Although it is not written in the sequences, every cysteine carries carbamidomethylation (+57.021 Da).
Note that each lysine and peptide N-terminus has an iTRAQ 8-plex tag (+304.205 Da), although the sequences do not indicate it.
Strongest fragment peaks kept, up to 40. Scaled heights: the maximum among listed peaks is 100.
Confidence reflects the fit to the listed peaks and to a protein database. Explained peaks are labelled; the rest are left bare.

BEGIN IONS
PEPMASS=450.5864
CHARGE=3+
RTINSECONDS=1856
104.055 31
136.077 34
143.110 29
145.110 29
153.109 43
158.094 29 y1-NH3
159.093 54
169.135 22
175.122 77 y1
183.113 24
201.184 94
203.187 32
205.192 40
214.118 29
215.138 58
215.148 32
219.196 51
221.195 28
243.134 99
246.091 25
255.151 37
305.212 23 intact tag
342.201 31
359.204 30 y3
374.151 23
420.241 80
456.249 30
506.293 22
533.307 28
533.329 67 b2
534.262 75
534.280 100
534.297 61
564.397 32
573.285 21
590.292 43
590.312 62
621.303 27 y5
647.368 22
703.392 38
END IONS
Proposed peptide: LDPVFDSPR
Estimated confidence: strong
Molecular formula: C54[13C]7H96N15[15N]O18
Calculated monoisotopic mass: 1348.7294 Da
Mass error: +5.9 ppm
Share of listed intensity explained: 15%
Bonds covered: 4 of 8
Observed mass: 1348.737 Da
Stretches of unproven order: L1-D2, P3-V4, F5-D6, S7-P8

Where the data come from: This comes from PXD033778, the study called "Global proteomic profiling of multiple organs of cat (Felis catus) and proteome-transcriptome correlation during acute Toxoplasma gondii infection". The origin of the sample is Felis catus. Conditions of this sample: time: 7 days post-infection. Proteins were cut into peptides with trypsin. Mass spectrometer: TripleTOF 5600.